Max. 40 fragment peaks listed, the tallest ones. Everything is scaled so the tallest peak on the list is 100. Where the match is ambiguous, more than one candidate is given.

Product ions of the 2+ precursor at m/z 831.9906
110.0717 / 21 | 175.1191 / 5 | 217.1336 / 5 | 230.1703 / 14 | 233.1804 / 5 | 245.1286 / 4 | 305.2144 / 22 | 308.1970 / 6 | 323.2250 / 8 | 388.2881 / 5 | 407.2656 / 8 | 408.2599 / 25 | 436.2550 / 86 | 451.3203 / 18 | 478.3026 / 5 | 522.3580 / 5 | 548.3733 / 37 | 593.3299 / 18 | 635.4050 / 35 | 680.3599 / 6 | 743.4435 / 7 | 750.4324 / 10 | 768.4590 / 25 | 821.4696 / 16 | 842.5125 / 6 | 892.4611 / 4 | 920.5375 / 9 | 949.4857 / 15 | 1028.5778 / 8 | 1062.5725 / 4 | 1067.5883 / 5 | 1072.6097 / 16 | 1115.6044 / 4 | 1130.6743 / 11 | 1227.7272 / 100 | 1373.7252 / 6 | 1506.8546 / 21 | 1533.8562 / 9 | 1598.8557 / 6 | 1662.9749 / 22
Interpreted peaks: whole tag (305.2144), int(PPL) (308.1970), int(PPLV) (407.2656), a1 (408.2599), b1 (436.2550), y1 (451.3203), int(PPLVA) (478.3026), y2 (548.3733), int(PPLVAD) (593.3299), y3 (635.4050), b4 (743.4435), y4 (750.4324), y5 (821.4696), b5 (842.5125), y6 (920.5375), b7 (1028.5778), b8 (1115.6044), y8 (1130.6743), y9 (1227.7272), precursor (1662.9749)
Call: [+304.2071]-MPPLVADSPK[+304.2071] [99%]
Calculated mass: 1661.9672 Da | Mass error: -0.3 ppm | Matched intensity: 71% | Bond coverage: 8 of 9 | From protein: Acetyl-CoA carboxylase kinase (PRKAA2, A0A9F2QYL0) | Position in protein: 372-381 | Protein's organism: Python bivittatus | Observed mass: 1661.967 Da

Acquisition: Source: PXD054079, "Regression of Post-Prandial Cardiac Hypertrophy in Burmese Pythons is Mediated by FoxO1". Sampled organism(s): Python bivittatus. Proteolytic enzyme: trypsin. Data acquired on Q Exactive HF-X. Charge deconvolution was applied to those fragments whose charge was readable.